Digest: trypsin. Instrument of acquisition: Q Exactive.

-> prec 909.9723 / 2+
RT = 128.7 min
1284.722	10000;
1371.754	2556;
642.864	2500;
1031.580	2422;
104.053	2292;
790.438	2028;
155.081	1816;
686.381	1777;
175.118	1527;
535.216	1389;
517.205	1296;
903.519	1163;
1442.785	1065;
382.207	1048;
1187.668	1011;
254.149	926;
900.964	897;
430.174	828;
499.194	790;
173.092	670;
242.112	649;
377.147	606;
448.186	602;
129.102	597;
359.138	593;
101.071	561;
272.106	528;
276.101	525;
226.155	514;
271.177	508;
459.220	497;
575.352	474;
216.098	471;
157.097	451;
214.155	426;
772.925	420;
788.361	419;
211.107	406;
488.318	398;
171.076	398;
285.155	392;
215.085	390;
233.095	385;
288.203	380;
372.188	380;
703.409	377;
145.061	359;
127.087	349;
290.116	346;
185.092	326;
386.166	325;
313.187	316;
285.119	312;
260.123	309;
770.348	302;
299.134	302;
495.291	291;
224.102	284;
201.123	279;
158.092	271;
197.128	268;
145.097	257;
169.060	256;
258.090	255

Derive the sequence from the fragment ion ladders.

Neutral mass 1817.930 Da (precursor m/z 909.9723, 2+).

We read the y series from the C-terminus, starting from water plus a proton (19.018):
y1 175.118: +156.100 = R
y2 288.203: +113.085 = L/I
y4 488.318: +200.115 = a gap that may be L/I + S, or T + V (this step gives no order)
y5 575.352: +87.034 = S
y6 703.409: +128.057 = Q
y7 790.438: +87.029 = S
y8 903.519: +113.081 = L/I
y9 1031.580: +128.061 = Q
y 1187.668: +156.088 = a gap that may be R, or G + V (this step gives no order)
y 1284.722: +97.054 = P
y 1371.754: +87.032 = S
y 1442.785: +71.031 = A
Remaining mass between the last y ion and MH+: 376.15 = a stretch of undetermined residues

The b series goes from the N-terminus, and its starting value is a proton (1.007):
b2 145.061: +144.054 = a gap that may be G + S (this step gives no order)
b3 276.101: +131.040 = M
b4 377.147: +101.046 = T
b5 448.186: +71.039 = A
b6 535.216: +87.030 = S
b 788.361: +253.145 = a gap that may be P + R (this step gives no order)

Combined: <gap 144.054>MTASP<gap 156.088>QLSQS<gap 200.115>LR. These steps give only the mass of each gap. L stands for leucine or isoleucine, which have the same mass.

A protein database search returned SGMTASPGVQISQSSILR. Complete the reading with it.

- SG: calculated 144.053, observed 144.054
- GV: calculated 156.090, observed 156.088
- SI: calculated 200.116, observed 200.115
Calculated mass 1817.931 Da; observed 1817.930 Da.

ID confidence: 99%
Ion assignments:
101.071: immonium Q
104.053: immonium M
127.087: PG-CO internal
129.102: GV-CO internal
145.061: b2
145.097: TA-CO internal
155.081: PG internal
157.097: GV internal
158.092: y1-NH3
173.092: TA internal
175.118: y1
185.092: SP internal
201.123: IS internal
215.085: MT-H2O internal
216.098: SQ internal
224.102: SPG-H2O internal
233.095: MT internal
242.112: SPG internal
254.149: PGV internal
258.090: b3-H2O
260.123: TAS internal
271.177: y2-NH3
272.106: GMT-H2O internal
276.101: b3
285.155: GVQ internal
288.203: y2
290.116: GMT internal
359.138: b4-H2O
377.147: b4
382.207: PGVQ internal
430.174: b5-H2O
448.186: b5
488.318: y4
495.291: PGVQI internal
517.205: b6-H2O
535.216: b6
575.352: y5
642.864: y12++
686.381: y13++
703.409: y6
770.348: b9-H2O
788.361: b9
790.438: y7
900.964: precursor-H2O++
903.519: y8
1031.580: y9
1187.668: y11
1284.722: y12
1371.754: y13
1442.785: y14